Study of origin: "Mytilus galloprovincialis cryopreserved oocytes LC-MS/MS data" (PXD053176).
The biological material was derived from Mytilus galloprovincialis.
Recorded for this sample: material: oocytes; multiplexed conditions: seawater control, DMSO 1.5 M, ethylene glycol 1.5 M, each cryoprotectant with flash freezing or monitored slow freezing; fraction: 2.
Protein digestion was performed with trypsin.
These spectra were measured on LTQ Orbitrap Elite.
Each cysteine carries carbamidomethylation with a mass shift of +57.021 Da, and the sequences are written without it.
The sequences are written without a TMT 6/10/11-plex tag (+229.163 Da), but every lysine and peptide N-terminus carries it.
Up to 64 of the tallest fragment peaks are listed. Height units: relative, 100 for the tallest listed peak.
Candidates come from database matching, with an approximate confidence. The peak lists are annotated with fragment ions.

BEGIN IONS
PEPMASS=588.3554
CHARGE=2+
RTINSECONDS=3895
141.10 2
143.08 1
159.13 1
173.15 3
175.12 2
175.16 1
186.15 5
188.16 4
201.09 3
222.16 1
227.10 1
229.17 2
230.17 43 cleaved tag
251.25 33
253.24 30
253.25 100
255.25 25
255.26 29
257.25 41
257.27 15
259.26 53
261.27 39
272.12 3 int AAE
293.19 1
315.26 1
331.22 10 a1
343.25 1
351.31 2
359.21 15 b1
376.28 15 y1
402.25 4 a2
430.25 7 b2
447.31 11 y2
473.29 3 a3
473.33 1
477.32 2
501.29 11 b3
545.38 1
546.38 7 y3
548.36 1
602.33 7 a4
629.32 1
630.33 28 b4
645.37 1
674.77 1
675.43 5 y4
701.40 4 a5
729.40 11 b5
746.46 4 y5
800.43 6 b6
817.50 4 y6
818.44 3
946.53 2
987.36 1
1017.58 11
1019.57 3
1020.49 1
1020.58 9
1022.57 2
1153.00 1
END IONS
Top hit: EAAEVAK (confidence 99%)
Modifications: only the fixed ones; Matched intensity: 31%; Source protein: Dynein heavy chain 1, cytosolic (MGAL_10B028898, A0A8B6BRE7); Residues: 1868-1874; Taxon: Mytilus galloprovincialis; Observed mass: 1174.696 Da; Stretches of unproven order: none